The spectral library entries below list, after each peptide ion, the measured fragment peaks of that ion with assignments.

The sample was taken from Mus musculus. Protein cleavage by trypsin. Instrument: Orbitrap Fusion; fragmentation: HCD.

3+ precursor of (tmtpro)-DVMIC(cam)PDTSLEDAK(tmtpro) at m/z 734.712
Mz 116.0170 Int 41
Mz 171.0764 Int 52
Mz 173.1290 Int 53
Mz 173.5017 Int 407
Mz 175.1191 Int 64
Mz 185.0927 Int 57 = int(PD-CO)
Mz 186.0877 Int 37
Mz 190.3351 Int 37
Mz 211.0310 Int 34
Mz 212.9382 Int 34
Mz 213.0875 Int 232 = int(PD)
Mz 217.0826 Int 36 = int(DT)
Mz 230.1703 Int 81
Mz 234.0911 Int 39
Mz 267.1821 Int 42
Mz 276.3416 Int 37
Mz 283.1048 Int 55
Mz 296.1250 Int 198 = int(PDT-H2O)
Mz 296.3571 Int 44
Mz 305.2148 Int 94 = whole tag
Mz 314.1353 Int 137 = int(PDT)
Mz 365.1468 Int 129
Mz 373.1185 Int 81 = int(C(cam)PD)
Mz 382.2227 Int 57
Mz 383.1572 Int 133
Mz 401.1654 Int 65 = int(PDTS)
Mz 418.3010 Int 75
Mz 420.2430 Int 233 = b1
Mz 451.3217 Int 510 = y1
Mz 476.5219 Int 46
Mz 476.6795 Int 54
Mz 476.7186 Int 45
Mz 491.3151 Int 71 = a2
Mz 496.2424 Int 64
Mz 505.3333 Int 157 = y2-NH3
Mz 516.7881 Int 60
Mz 519.3123 Int 342 = b2
Mz 522.3591 Int 422 = y2
Mz 618.4167 Int 157
Mz 622.3575 Int 66 = a3
Mz 637.3863 Int 466 = y3
Mz 650.3527 Int 999 = b3
Mz 709.3119 Int 89
Mz 748.4172 Int 64 = y4-H2O
Mz 763.4365 Int 809 = b4
Mz 766.4293 Int 372 = y4
Mz 780.3518 Int 82
Mz 832.4585 Int 99
Mz 861.4827 Int 37
Mz 879.5101 Int 140 = y5
Mz 894.3955 Int 210
Mz 895.4729 Int 187 = a5
Mz 918.5219 Int 67
Mz 923.4680 Int 812 = b5
Mz 940.9337 Int 40
Mz 966.5472 Int 78 = y6
Mz 1016.2067 Int 37
Mz 1032.5686 Int 129
Mz 1057.4595 Int 355
Mz 1135.5497 Int 96 = b7
Mz 1279.6791 Int 56 = y9
Mz 1280.6855 Int 67 = y9 13C
Mz 1305.6108 Int 63 = b9-H2O
Mz 1793.7559 Int 48
Match confidence: near certain, 99%

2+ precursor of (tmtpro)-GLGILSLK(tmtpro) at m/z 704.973
Mz 100.6962 Int 20
Mz 105.6842 Int 30
Mz 114.7119 Int 32
Mz 116.2070 Int 29
Mz 140.3472 Int 32
Mz 140.9045 Int 37
Mz 161.6892 Int 46
Mz 167.0819 Int 41
Mz 168.5491 Int 34
Mz 169.1341 Int 84
Mz 173.4928 Int 246
Mz 173.5023 Int 999
Mz 195.2254 Int 44
Mz 212.1034 Int 113
Mz 219.1764 Int 39
Mz 229.1003 Int 49
Mz 230.1709 Int 156
Mz 230.1861 Int 37
Mz 237.1577 Int 45
Mz 237.2315 Int 52
Mz 275.0803 Int 49
Mz 305.2150 Int 86 = whole tag
Mz 362.2371 Int 78 = b1
Mz 376.2538 Int 181
Mz 401.9877 Int 45
Mz 412.7449 Int 44
Mz 451.3228 Int 249 = y1
Mz 458.3077 Int 48
Mz 464.5371 Int 44
Mz 476.5103 Int 52
Mz 476.6360 Int 65
Mz 476.6831 Int 44
Mz 476.7233 Int 63
Mz 476.7593 Int 81
Mz 508.3445 Int 252
Mz 532.3441 Int 147 = b3
Mz 564.4059 Int 60 = y2
Mz 586.3916 Int 198
Mz 605.3956 Int 139
Mz 617.4335 Int 101 = a4
Mz 645.4292 Int 182 = b4
Mz 651.4379 Int 166 = y3
Mz 694.4241 Int 53
Mz 731.7881 Int 51
Mz 758.5120 Int 153 = b5
Mz 764.5235 Int 120 = y4
Mz 782.4019 Int 53
Mz 845.5463 Int 108 = b6
Mz 860.4654 Int 177
Mz 861.4671 Int 188
Mz 910.4622 Int 73
Mz 934.6329 Int 105 = y6
Mz 940.6222 Int 78 = b7-H2O
Mz 1056.5702 Int 59
Mz 1246.8042 Int 46
Mz 1247.8076 Int 200
Mz 1251.8198 Int 195
Mz 1253.8160 Int 193
Mz 1324.1362 Int 62
Mz 1340.0573 Int 50
Match confidence: near certain, 99%

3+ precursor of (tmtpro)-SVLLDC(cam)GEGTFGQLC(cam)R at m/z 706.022
Mz 102.0552 Int 104 = Imm-E
Mz 120.0811 Int 339 = Imm-F
Mz 136.0760 Int 122
Mz 149.5461 Int 130
Mz 149.5555 Int 205
Mz 149.5662 Int 323
Mz 149.5764 Int 170
Mz 149.5856 Int 100
Mz 173.5011 Int 108
Mz 175.1193 Int 240 = y1
Mz 230.1710 Int 159
Mz 258.1817 Int 81
Mz 305.2153 Int 261 = whole tag
Mz 306.7075 Int 90
Mz 333.1568 Int 79 = int(FGQ)
Mz 335.1508 Int 102 = y2
Mz 344.1293 Int 81
Mz 388.2892 Int 128
Mz 390.3047 Int 105
Mz 392.2485 Int 247 = b1
Mz 405.7381 Int 82
Mz 411.1886 Int 82
Mz 418.3003 Int 999
Mz 420.2428 Int 132
Mz 448.2343 Int 135 = y3
Mz 451.3221 Int 673
Mz 475.3214 Int 79
Mz 479.2568 Int 304
Mz 491.3173 Int 497 = b2
Mz 492.7790 Int 82
Mz 531.3852 Int 188
Mz 558.2248 Int 182
Mz 565.3651 Int 407
Mz 576.2937 Int 76 = y4
Mz 580.3637 Int 82
Mz 588.3989 Int 88
Mz 603.3990 Int 76
Mz 604.4011 Int 975 = b3
Mz 633.3160 Int 438 = y5
Mz 662.4008 Int 114
Mz 664.4340 Int 160
Mz 665.4188 Int 78
Mz 702.4489 Int 119
Mz 717.4858 Int 388 = b4
Mz 762.4346 Int 99
Mz 780.3838 Int 347 = y6
Mz 793.4731 Int 76
Mz 800.3734 Int 226
Mz 814.4459 Int 311
Mz 828.4802 Int 161
Mz 832.5129 Int 433 = b5
Mz 880.5101 Int 222
Mz 881.4319 Int 139 = y7
Mz 887.4055 Int 155
Mz 891.4485 Int 87
Mz 920.4437 Int 79 = y8-H2O
Mz 938.4545 Int 543 = y8
Mz 992.5419 Int 99 = b6
Mz 1067.4991 Int 113 = y9
Mz 1124.5197 Int 204 = y10
Mz 1249.6566 Int 93
Mz 1250.6552 Int 119
Mz 1253.6591 Int 80
Mz 1255.6809 Int 134
Match confidence: near certain, 99%

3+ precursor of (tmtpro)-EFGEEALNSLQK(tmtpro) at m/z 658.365
Mz 101.0711 Int 38 = Imm-Q
Mz 102.0551 Int 219 = Imm-E
Mz 104.0531 Int 31
Mz 110.0715 Int 32
Mz 120.0810 Int 52 = Imm-F
Mz 157.1339 Int 35
Mz 173.1286 Int 68
Mz 173.4975 Int 224
Mz 183.1130 Int 40
Mz 184.0719 Int 46 = int(NS-H2O)
Mz 187.0716 Int 100 = int(GE)
Mz 202.0825 Int 116 = int(NS)
Mz 226.1640 Int 37 = y1++
Mz 228.1346 Int 65 = int(LN)
Mz 230.1705 Int 104
Mz 233.1808 Int 40
Mz 241.0822 Int 40 = int(EE-H2O)
Mz 255.1456 Int 41
Mz 259.0932 Int 69 = int(EE)
Mz 270.1451 Int 49
Mz 281.1883 Int 105
Mz 281.6803 Int 95 = y2-NH3++
Mz 290.1943 Int 31 = y2++
Mz 297.1565 Int 83 = int(LNS-H2O)
Mz 298.1040 Int 38 = int(GEE-H2O)
Mz 305.2155 Int 138 = whole tag
Mz 315.1669 Int 56 = int(LNS)
Mz 316.1142 Int 35 = int(GEE)
Mz 319.6783 Int 53
Mz 323.2251 Int 39
Mz 384.1998 Int 153
Mz 388.2893 Int 81
Mz 418.2997 Int 36
Mz 434.2584 Int 283 = b1
Mz 448.7212 Int 177
Mz 450.3193 Int 35
Mz 451.3216 Int 735 = y1
Mz 473.2479 Int 70
Mz 484.2395 Int 62
Mz 561.3696 Int 93 = y2-H2O
Mz 562.3544 Int 290 = y2-NH3
Mz 579.3807 Int 641 = y2
Mz 581.3272 Int 266 = b2
Mz 586.3327 Int 92
Mz 632.8143 Int 46
Mz 638.3491 Int 258 = b3
Mz 641.3203 Int 56
Mz 692.4656 Int 189 = y3
Mz 699.4167 Int 38
Mz 727.4373 Int 32
Mz 739.3954 Int 54 = a4
Mz 767.3920 Int 706 = b4
Mz 779.4973 Int 152 = y4
Mz 868.4409 Int 75 = a5
Mz 876.5134 Int 56 = y5-NH3
Mz 893.5405 Int 109 = y5
Mz 896.4350 Int 847 = b5
Mz 939.4789 Int 80 = a6
Mz 949.4606 Int 69 = b6-H2O
Mz 966.4705 Int 37
Mz 967.4719 Int 999 = b6
Mz 1080.5568 Int 211 = b7
Mz 1194.5990 Int 47 = b8
Mz 1263.6204 Int 73 = b9-H2O
Match confidence: near certain, 99%

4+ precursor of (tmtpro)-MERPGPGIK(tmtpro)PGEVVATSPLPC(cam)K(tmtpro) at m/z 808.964
Mz 110.0714 Int 78
Mz 136.0761 Int 77
Mz 149.5379 Int 76
Mz 149.5473 Int 158
Mz 149.5569 Int 278
Mz 149.5676 Int 386
Mz 149.5779 Int 203
Mz 149.5872 Int 99
Mz 173.4998 Int 105
Mz 185.0922 Int 70 = int(SP)
Mz 230.1711 Int 165
Mz 233.1811 Int 72
Mz 299.0605 Int 64
Mz 305.2161 Int 113 = whole tag
Mz 323.2263 Int 68
Mz 354.7070 Int 613 = y3++
Mz 388.2892 Int 63
Mz 451.3226 Int 512 = y1
Mz 538.3551 Int 65
Mz 610.3314 Int 61
Mz 611.3542 Int 258 = y2
Mz 620.0247 Int 125 = b12+++
Mz 633.3908 Int 147
Mz 643.7143 Int 90
Mz 653.3825 Int 67
Mz 686.0700 Int 243 = b14+++
Mz 695.7962 Int 154
Mz 707.4021 Int 63
Mz 708.4066 Int 999 = y3
Mz 729.0956 Int 105
Mz 737.4302 Int 155
Mz 743.4324 Int 172 = b16+++
Mz 751.7706 Int 67
Mz 757.7654 Int 93
Mz 760.4376 Int 141
Mz 763.1073 Int 112
Mz 766.4388 Int 291
Mz 772.4458 Int 248 = b17+++
Mz 776.9714 Int 215
Mz 787.9664 Int 115 = b9++
Mz 805.1267 Int 68
Mz 821.4875 Int 87 = y4
Mz 833.1517 Int 64
Mz 898.4954 Int 67
Mz 918.5449 Int 184 = y5
Mz 929.5326 Int 151 = b12++
Mz 965.0699 Int 64
Mz 979.0665 Int 94 = b13++
Mz 984.6446 Int 73
Mz 985.6427 Int 247
Mz 986.5487 Int 65
Mz 1028.6056 Int 184 = b14++
Mz 1064.1262 Int 161 = b15++
Mz 1064.6149 Int 74
Mz 1078.5552 Int 61
Mz 1105.6509 Int 68
Mz 1114.6453 Int 89 = b16++
Mz 1127.1519 Int 70
Mz 1135.1282 Int 117
Mz 1149.1494 Int 122 = b17-H2O++
Mz 1455.7769 Int 63
Mz 1459.7893 Int 131
Mz 1461.7849 Int 92
Mz 1848.5813 Int 70
Match confidence: near certain, 99%